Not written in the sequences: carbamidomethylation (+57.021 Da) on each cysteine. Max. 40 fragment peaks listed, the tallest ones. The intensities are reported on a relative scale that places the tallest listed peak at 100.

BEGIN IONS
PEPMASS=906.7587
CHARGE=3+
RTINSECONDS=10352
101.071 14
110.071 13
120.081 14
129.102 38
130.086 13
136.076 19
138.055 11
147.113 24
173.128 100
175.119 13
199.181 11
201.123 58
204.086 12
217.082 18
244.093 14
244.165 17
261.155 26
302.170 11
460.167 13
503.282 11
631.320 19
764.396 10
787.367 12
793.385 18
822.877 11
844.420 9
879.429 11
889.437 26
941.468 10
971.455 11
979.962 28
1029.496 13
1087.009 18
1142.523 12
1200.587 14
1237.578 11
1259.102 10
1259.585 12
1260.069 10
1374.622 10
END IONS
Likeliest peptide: SLTDQDVNSLAAQHFESQQDLENK as its M+1 isotope, 0.90
Modifications: none
Molecular formula: C113H177N33O45
Monoisotopic mass: 2716.2576 Da
Organism: Homo sapiens
Observed mass: 2717.254 Da (M+1 peak)
Fragment assignments: 147.113: y1; 261.155: y2; 503.282: y4; 1237.578: y10; 1374.622: y11; 787.367: y13^2; 822.877: y14^2; 879.429: y15^2; 979.962: y17^2; 1029.496: y18^2; 1087.009: y19^2; 201.123: b2; 302.170: b3; 129.102: y1-H2O; 130.086: y1-NH3; 971.455: y17-NH3^2; 1142.523: y20-NH3^2; 173.128: a2; 217.082: internal TD; 244.093: internal DQ; 460.167: internal TDQD; 101.071: Imm-Q; 110.071: Imm-H; 120.081: Imm-F

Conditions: The sample was obtained from Homo sapiens. Sample details: material: cell line; strain: PEO4. Digestion: trypsin. The spectra were recorded with HCD fragmentation.